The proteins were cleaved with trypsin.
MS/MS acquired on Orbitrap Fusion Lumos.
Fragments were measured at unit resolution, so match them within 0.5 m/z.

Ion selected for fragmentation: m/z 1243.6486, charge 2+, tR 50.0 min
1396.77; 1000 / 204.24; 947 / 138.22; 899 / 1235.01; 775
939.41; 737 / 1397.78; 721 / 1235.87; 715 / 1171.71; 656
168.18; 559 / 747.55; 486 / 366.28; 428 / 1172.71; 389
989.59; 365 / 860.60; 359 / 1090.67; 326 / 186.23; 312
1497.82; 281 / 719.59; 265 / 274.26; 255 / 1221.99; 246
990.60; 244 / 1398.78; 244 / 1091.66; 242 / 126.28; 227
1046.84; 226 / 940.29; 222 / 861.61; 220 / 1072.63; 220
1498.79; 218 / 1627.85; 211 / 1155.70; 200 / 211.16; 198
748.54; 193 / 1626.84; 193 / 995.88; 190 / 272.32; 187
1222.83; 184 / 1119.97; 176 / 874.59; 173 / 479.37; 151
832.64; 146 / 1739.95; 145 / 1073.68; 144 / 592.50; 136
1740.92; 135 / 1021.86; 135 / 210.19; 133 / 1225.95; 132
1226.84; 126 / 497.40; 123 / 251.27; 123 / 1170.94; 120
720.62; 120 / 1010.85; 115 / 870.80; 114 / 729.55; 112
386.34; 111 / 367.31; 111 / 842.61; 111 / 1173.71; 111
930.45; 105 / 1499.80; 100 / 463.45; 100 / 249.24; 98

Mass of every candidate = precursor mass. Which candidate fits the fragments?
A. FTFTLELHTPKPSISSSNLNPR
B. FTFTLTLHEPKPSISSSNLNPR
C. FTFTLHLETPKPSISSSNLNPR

The answer is FTFTLHLETPKPSISSSNLNPR, option C. b and y ion matches: 14 for A, 12 for B and 19 for C.

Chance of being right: 90%
Assigned peaks:
m/z 249.24: b2
m/z 272.32: y2
m/z 386.34: y3
m/z 479.37: b4-H2O
m/z 497.40: b4
m/z 592.50: b5-H2O
m/z 729.55: b6-H2O
m/z 747.55: b6
m/z 748.54: b6 iso1
m/z 832.64: a7
m/z 842.61: b7-H2O
m/z 860.60: b7
m/z 861.61: b7 iso1
m/z 870.80: y16²⁺
m/z 874.59: y8
m/z 939.41: y17²⁺
m/z 989.59: b8
m/z 990.60: b8 iso1
m/z 995.88: y18²⁺
m/z 1072.63: b9-H2O
m/z 1073.68: b9-H2O iso1
m/z 1090.67: b9
m/z 1091.66: b9 iso1
m/z 1119.97: y20²⁺
m/z 1171.71: y11
m/z 1172.71: y11 iso1
m/z 1235.01: prec-H2O²⁺
m/z 1396.77: y13
m/z 1397.78: y13 iso1
m/z 1497.82: y14
m/z 1498.79: y14 iso1
m/z 1626.84: y15
m/z 1627.85: y15 iso1
m/z 1739.95: y16
m/z 1740.92: y16 iso1